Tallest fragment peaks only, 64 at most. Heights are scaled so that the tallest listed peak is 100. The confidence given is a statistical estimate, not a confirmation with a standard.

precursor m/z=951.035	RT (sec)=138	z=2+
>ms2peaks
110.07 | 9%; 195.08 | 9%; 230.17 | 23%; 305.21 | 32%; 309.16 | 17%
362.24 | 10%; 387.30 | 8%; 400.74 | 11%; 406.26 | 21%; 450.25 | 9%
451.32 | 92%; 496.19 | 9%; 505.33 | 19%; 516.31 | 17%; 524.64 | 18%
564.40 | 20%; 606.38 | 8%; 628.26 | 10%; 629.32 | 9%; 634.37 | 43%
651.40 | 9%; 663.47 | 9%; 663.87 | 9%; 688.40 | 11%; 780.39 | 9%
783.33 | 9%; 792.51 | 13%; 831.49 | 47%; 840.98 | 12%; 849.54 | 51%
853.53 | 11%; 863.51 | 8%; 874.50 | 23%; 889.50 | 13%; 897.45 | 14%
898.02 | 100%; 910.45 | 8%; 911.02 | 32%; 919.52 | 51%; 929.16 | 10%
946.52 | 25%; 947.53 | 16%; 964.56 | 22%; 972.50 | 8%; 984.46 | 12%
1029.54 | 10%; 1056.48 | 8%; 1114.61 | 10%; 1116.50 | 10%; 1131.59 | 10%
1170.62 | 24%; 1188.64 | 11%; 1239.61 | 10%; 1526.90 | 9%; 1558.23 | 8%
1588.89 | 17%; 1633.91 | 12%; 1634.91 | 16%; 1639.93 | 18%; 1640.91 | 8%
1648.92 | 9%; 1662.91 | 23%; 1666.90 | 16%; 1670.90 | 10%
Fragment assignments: 451.32 y1; 564.40 y2; 663.47 y3; 792.51 y4; 849.54 y5; 964.56 y6; 406.26 b1; 505.33 b2; 634.37 b3; 947.53 y6-NH3; 606.38 a3; 305.21 whole tag
Potential peptides:
#1 [TMTpro]-TVEM[Oxidation]RDGEVIK[TMTpro] [0.99]
Molecular formula: C69[13C]14H143N17[15N]4O26S; From protein: Glial fibrillary acidic protein (GFAP, P14136); Protein positions: 412-422; Protein's organism: Homo sapiens; Observed mass: 1900.055 Da; Residues the ladder does not order: M4-R5

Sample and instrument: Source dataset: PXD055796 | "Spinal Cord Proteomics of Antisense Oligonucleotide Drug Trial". Biological source: Homo sapiens. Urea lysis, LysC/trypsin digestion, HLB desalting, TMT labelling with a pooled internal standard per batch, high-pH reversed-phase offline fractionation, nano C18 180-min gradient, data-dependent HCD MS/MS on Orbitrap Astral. Experimental condition: run type: fraction series; material: spinal cord tissue; extract: high-pH reversed-phase peptide fraction; fraction: 62. Cleaved with trypsin. Instrument used: Orbitrap Astral. Fragmentation used: HCD.